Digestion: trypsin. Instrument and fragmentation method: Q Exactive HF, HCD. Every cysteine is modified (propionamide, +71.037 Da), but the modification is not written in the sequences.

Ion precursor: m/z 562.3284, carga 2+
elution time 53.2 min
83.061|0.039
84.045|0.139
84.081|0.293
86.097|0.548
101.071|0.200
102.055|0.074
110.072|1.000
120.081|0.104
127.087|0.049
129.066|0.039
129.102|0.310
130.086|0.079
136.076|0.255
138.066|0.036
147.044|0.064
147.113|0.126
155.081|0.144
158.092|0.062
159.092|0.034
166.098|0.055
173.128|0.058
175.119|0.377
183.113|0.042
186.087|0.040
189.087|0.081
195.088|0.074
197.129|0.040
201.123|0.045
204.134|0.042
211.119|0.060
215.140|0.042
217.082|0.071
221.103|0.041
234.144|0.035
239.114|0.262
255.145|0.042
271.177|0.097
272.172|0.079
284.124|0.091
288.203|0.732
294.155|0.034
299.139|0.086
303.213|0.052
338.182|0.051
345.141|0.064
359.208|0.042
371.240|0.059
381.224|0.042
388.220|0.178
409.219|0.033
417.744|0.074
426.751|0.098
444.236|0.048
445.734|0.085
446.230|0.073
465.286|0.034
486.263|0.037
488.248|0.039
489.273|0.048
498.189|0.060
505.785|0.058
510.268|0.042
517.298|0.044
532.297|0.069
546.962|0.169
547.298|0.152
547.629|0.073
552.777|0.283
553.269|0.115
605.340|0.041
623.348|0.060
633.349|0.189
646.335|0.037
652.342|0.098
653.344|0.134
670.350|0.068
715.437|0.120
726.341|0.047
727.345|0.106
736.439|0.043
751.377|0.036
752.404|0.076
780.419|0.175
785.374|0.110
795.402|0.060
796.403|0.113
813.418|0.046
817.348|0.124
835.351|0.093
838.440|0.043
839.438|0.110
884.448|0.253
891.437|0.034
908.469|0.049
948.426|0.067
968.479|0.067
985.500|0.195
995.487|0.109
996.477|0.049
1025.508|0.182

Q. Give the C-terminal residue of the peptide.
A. Lysine (K).

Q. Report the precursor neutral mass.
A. In daltons, 1122.642, from (m/z − 1.00728) × 2.

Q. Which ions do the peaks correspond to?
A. 84.08 -> Imm-K-NH3; 86.10 -> Imm-L/I; 110.07 -> Imm-H; 129.10 -> y1-H2O; 130.09 -> y1-NH3; 147.11 -> y1; 173.13 -> a2; 183.11 -> b2-H2O; 201.12 -> b2; 234.14 -> y2; 381.22 -> a4; 388.22 -> y4; 409.22 -> b4; 417.74 -> y8-H2O(2+); 426.75 -> y8(2+); 489.27 -> b10(2+); 505.79 -> y10(2+); 510.27 -> b5; 605.34 -> b6-H2O; 623.35 -> b6; 715.44 -> y7; 736.44 -> b7

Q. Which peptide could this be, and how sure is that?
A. LSAHTILPGSK (confidence 99%)

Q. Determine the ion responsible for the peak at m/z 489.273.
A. Identity of m/z 489.273: b10(2+) - the first 10 residues (LSAHTILPGS), charge 2+.